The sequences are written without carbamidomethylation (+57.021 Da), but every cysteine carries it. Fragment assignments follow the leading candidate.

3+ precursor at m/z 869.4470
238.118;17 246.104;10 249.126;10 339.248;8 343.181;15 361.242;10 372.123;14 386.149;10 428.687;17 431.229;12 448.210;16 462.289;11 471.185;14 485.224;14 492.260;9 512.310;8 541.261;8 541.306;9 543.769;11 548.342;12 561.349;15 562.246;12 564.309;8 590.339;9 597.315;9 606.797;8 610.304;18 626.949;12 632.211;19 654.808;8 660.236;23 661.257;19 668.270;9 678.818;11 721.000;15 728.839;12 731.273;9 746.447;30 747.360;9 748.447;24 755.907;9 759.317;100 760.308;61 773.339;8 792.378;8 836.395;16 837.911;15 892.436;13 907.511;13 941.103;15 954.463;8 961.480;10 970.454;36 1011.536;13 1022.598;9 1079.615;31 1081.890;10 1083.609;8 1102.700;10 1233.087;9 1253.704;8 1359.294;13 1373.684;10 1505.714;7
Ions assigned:
m/z 361.242: y3 +TIK
m/z 462.289: y4 +T
m/z 561.349: y5 +V
m/z 746.447: y7 +GQ
m/z 1022.598: y9 +YL
m/z 1079.615: y10 +G
m/z 660.236: b6
m/z 759.317: b7 +V
Candidate: M[Oxidation]CLAAD[Dehydrated]VPLIESGTAGYLGQVTTIK
Chance of being right: 35%
Other possibilities: none close
Precursor neutral mass: 2605.319 Da

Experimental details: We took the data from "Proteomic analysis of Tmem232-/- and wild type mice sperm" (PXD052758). organism=Mus musculus. Proteolysis: trypsin. Instrument: timsTOF Pro. Processing: isotope clusters collapsed and converted to charge 1; other peaks left as measured.